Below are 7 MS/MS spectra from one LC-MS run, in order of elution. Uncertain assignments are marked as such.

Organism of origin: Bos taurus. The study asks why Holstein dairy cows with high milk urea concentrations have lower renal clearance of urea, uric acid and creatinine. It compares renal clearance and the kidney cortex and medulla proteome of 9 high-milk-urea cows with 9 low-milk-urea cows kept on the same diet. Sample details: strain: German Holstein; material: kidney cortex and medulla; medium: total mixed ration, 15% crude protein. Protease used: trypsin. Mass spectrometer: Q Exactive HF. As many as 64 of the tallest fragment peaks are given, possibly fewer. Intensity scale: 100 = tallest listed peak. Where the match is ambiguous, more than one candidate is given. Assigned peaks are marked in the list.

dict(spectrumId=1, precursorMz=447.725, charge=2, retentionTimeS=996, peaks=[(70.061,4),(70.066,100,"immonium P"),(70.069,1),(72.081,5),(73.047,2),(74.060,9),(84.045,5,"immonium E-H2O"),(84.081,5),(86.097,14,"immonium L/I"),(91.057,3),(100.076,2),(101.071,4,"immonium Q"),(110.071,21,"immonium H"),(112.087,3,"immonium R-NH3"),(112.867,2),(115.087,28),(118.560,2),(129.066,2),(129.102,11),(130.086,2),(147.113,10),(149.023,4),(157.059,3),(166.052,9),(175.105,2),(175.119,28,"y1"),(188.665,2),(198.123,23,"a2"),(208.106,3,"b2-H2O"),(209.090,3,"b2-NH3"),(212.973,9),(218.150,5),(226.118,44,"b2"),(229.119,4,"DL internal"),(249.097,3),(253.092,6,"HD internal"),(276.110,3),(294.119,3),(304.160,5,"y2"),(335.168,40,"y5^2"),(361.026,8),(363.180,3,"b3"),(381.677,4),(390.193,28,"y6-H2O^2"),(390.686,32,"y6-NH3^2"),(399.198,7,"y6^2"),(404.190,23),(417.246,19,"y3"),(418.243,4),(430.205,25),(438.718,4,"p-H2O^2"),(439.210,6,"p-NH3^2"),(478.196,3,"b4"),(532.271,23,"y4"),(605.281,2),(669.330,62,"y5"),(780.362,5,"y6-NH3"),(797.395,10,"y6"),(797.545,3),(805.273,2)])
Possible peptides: {"PQHDLER": 0.99}
Calculated mass: 893.4355 Da | Measured neutral mass: 893.435 Da

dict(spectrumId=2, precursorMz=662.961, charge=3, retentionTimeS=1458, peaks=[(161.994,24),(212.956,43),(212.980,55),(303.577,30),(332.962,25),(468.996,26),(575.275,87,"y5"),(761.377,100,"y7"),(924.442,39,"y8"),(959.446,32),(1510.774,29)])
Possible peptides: {"EDKHFGC[+71.0371]SSYSVANNEK as its M+1 isotope": 0.60}
Measured neutral mass: 1985.861 Da (M+1 peak)

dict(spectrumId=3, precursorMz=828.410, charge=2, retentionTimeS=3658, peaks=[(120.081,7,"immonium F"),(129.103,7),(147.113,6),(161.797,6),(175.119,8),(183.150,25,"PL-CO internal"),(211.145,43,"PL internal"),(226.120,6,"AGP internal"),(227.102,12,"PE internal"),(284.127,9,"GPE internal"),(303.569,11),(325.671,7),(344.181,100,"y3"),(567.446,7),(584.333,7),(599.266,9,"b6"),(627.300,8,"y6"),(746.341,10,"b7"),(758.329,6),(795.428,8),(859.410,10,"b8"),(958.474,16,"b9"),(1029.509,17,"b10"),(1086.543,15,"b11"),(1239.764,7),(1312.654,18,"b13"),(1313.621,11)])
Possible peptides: {"AVGM[+15.9949]HSFLVAGPEPLD": 0.85}
Calculated mass: 1654.8025 Da | Measured neutral mass: 1654.805 Da

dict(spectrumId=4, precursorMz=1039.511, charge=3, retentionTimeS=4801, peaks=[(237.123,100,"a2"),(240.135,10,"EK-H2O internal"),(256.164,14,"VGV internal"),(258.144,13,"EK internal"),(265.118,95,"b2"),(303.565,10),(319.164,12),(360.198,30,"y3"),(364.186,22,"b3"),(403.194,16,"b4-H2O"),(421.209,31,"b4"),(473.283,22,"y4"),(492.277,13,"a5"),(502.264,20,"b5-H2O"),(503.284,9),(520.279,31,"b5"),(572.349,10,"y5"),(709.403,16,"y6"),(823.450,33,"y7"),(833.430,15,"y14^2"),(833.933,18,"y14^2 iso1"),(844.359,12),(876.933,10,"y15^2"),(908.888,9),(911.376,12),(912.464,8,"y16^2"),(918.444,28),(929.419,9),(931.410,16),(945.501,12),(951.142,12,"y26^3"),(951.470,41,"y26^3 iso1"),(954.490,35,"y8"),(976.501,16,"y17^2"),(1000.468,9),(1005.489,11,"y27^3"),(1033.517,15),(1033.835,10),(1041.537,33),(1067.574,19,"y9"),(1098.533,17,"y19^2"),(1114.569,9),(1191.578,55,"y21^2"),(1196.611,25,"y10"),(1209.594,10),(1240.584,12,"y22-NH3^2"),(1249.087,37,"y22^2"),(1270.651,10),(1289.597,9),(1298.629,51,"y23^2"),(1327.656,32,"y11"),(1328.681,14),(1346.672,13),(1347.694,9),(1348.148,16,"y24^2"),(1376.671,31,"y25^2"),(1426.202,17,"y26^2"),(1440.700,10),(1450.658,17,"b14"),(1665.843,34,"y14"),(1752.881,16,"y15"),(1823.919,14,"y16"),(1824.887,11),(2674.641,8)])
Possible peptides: {"TYVGVVDGEDEKASPQLMEIMNHVLGQR as its M+1 isotope": 0.99}
Calculated mass: 3114.5114 Da | Measured neutral mass: 3115.511 Da (M+1 peak)

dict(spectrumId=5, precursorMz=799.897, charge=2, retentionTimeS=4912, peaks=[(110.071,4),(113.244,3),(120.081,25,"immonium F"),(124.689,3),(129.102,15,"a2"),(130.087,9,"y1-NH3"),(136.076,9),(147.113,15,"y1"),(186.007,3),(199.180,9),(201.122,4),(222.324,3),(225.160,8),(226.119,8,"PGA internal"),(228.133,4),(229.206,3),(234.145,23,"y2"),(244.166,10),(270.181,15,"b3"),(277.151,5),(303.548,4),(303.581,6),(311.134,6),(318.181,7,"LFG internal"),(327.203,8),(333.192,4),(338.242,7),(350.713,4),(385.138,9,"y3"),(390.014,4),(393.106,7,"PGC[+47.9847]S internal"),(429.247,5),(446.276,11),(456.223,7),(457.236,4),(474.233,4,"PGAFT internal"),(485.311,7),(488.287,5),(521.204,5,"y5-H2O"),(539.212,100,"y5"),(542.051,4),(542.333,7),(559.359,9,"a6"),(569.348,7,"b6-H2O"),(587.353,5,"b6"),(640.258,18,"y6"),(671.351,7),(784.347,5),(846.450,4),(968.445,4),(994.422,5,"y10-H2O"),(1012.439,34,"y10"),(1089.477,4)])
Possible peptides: {"GVLFGLPGAFTPGC[+47.9847]SK": 0.40}
Measured neutral mass: 1597.779 Da

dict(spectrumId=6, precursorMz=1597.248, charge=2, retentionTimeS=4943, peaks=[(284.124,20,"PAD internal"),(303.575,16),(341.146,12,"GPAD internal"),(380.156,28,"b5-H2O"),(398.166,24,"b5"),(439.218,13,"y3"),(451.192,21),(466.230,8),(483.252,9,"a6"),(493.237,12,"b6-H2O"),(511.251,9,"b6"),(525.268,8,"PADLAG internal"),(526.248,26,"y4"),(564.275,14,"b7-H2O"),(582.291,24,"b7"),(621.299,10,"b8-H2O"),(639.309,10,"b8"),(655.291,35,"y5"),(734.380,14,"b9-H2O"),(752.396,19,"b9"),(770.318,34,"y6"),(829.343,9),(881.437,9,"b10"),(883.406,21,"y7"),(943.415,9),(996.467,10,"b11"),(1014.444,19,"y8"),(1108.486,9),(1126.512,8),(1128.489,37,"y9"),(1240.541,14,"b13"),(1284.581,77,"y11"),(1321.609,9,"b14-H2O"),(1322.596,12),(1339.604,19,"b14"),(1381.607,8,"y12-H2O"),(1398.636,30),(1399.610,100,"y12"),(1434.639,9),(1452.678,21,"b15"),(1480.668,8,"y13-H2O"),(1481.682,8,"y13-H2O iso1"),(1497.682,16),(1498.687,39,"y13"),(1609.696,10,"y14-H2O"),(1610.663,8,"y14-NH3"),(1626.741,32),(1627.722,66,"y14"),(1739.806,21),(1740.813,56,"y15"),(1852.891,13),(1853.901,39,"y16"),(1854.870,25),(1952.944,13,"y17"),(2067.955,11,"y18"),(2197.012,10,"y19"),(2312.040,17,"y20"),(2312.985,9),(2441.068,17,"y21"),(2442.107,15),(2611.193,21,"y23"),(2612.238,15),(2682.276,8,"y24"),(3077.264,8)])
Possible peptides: {"GGPADLAGLEDEDVIIEVN[+0.9840]GVNMLDESYEK as its M+1 isotope": 0.90}
Calculated mass: 3191.4704 Da | Measured neutral mass: 3192.481 Da (M+1 peak)

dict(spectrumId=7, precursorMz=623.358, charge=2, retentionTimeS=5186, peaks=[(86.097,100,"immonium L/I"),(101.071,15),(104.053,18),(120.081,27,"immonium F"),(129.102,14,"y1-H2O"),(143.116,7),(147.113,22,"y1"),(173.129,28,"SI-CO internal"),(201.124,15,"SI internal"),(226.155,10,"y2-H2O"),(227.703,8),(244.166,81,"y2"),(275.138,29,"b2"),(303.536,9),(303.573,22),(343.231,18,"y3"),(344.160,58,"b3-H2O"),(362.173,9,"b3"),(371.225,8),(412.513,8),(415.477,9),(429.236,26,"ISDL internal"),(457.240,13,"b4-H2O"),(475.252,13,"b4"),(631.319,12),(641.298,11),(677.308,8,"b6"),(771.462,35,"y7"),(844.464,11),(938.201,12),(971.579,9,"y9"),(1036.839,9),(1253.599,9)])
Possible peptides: {"[+27.9949]-FVSISDLLVPK": 0.90}
Calculated mass: 1244.7016 Da | Measured neutral mass: 1244.701 Da